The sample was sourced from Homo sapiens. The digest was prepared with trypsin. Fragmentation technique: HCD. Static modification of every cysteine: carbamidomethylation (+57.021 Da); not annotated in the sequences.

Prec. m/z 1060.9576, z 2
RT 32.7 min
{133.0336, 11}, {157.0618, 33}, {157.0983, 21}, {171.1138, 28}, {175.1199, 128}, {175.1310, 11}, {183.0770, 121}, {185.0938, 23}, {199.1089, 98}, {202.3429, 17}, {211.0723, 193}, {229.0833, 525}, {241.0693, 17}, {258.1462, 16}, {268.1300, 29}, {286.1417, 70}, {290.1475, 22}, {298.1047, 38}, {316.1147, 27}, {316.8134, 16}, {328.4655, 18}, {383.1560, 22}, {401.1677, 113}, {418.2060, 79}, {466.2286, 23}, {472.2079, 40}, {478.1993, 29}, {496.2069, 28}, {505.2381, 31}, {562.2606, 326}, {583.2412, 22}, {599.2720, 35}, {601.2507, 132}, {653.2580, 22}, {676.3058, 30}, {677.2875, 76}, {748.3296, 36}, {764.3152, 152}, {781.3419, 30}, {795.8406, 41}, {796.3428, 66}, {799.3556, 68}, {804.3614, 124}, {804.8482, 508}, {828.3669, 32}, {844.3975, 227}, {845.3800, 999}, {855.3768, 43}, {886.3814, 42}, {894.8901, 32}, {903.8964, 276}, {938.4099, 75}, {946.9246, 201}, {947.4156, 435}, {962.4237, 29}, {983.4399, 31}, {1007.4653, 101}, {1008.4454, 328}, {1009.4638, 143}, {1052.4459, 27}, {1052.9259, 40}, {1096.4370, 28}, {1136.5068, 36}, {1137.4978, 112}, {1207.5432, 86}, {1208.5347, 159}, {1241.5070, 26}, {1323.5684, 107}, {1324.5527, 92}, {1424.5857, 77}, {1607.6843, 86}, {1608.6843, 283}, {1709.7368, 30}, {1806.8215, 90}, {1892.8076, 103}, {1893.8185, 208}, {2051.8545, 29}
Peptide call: [Acetyl]-DASPTPSTDAEYPANGSGADR
Confidence: strong
Not ruled out: none
Modified residues: acetylation on the N-terminus; Elemental formula: C86H129N25O38; Monoisotopic mass: 2119.8930 Da; Explained intensity: 42%; Bond coverage: 14 of 20; Protein match: Cytoplasmic protein NCK2 (NCK2, O43639); Position in protein: 88-108
Peak assignments: y1 = 175.1199, y2 = 290.1475, y4 = 418.2060, y5 = 505.2381, y6 = 562.2606, y7 = 676.3058, y9 = 844.3975, y10 = 1007.4653, y11 = 1136.5068, y12 = 1207.5432, y16 = 1607.6843, y16^2 = 804.3614, y19 = 1892.8076, y19^2 = 946.9246, b2 = 229.0833, b3 = 316.1147, b8 = 799.3556, y16-NH3^2 = 795.8406, y18-NH3^2 = 894.8901, y19-NH3^2 = 938.4099, b2-H2O = 211.0723, b3-H2O = 298.1047, b5-H2O = 496.2069, b8-H2O = 781.3419, b11-H2O = 1096.4370, parent-NH3^2 = 1052.4459, internal SPT-H2O = 268.1300, internal SPT = 286.1417, internal PSTD = 401.1677, internal PSTDA = 472.2079, internal PTPSTD = 599.2720, internal PSTDAE = 601.2507, y16-NH3^2 13C = 796.3428, y19 13C = 1893.8185